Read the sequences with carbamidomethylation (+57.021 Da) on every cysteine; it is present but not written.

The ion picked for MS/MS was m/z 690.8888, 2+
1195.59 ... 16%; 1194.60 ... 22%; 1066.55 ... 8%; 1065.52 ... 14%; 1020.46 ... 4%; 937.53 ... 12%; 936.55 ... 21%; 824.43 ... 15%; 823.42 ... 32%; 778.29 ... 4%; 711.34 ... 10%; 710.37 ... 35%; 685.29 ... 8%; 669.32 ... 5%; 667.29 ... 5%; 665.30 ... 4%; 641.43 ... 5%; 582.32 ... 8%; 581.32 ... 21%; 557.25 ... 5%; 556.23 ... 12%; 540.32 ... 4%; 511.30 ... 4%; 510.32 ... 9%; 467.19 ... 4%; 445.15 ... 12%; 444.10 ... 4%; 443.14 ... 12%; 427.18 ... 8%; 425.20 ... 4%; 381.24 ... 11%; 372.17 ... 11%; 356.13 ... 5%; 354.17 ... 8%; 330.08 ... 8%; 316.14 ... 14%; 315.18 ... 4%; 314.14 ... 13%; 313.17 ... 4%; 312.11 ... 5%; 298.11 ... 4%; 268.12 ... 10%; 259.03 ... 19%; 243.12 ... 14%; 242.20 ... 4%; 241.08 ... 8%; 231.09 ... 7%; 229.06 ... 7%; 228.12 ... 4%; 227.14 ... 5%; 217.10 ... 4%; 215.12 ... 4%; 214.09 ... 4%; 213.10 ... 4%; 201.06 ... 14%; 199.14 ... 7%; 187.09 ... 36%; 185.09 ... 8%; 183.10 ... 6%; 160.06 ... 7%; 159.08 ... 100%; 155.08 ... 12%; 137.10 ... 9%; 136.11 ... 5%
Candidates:
  SVEELLEAELLK[Label:13C(6)15N(2)] (99%)
PTMs: a heavy SILAC label on K12; Formula: C55[13C]6H105N11[15N]2O22; From protein: Kinectin (KTN1, Q86UP2); Location: 812-823; Taxon: Homo sapiens; Observed mass: 1379.763 Da; Order not shown by the fragments: S1-V2
Assigned peaks:
  155.08 y1
  268.12 y2
  381.24 y3
  510.32 y4
  581.32 y5
  710.37 y6
  823.42 y7
  936.55 y8
  1065.52 y9
  1194.60 y10
  187.09 b2
  316.14 b3
  445.15 b4
  137.10 y1-H2O
  298.11 b3-H2O
  427.18 b4-H2O
  540.32 b5-H2O
  159.08 a2
  511.30 y4 isotope
  582.32 y5 isotope
  711.34 y6 isotope
  824.43 y7 isotope
  937.53 y8 isotope
  1066.55 y9 isotope
  1195.59 y10 isotope

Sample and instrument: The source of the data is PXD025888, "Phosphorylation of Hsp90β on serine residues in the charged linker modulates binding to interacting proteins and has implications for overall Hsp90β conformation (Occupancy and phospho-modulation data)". Source species: Homo sapiens. The instrument in this experiment was Orbitrap Fusion. Low-resolution MS/MS; allow 0.5 m/z on fragment masses.